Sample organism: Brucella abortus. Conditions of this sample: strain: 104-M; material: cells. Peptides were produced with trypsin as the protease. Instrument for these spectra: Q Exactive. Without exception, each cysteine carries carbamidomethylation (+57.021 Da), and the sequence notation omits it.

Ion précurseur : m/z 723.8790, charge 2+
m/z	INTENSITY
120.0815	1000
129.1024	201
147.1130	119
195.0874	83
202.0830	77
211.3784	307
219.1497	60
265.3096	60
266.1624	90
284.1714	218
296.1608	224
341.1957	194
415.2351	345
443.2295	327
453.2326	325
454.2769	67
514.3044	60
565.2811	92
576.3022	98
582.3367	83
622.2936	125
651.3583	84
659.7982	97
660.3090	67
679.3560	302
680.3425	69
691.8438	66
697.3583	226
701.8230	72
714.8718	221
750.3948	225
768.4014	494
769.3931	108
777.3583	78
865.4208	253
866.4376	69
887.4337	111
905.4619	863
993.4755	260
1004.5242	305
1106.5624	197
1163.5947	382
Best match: (pyro)-QLAFVHADQIGHK (confidence 99%)
Formula: C66H99N19O18; Mass error: +1.3 ppm; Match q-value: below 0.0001; Source protein: ATP synthase gamma chain (atpG, Q57B87); Residues: 147-159; Protein's organism: Brucella abortus; Observed mass: 1445.743 Da; Residues the ladder does not order: Q1-A3
Annotation: imm F at 120.0815, y1-H2O at 129.1024, y1 at 147.1130, int(GH) at 195.0874, y2-H2O at 266.1624, y2 at 284.1714, b3 at 296.1608, y3 at 341.1957, a4 at 415.2351, b4 at 443.2295, y8 2+ at 453.2326, y4 at 454.2769, y10 2+ at 576.3022, y5 at 582.3367, a6 at 651.3583, b6 at 679.3560, y6-NH3 at 680.3425, y6 at 697.3583, parent-H2O 2+ at 714.8718, b7 at 750.3948, y7 at 768.4014, b8 at 865.4208, y8 at 905.4619, b9 at 993.4755, y9 at 1004.5242, b10 at 1106.5624, b11 at 1163.5947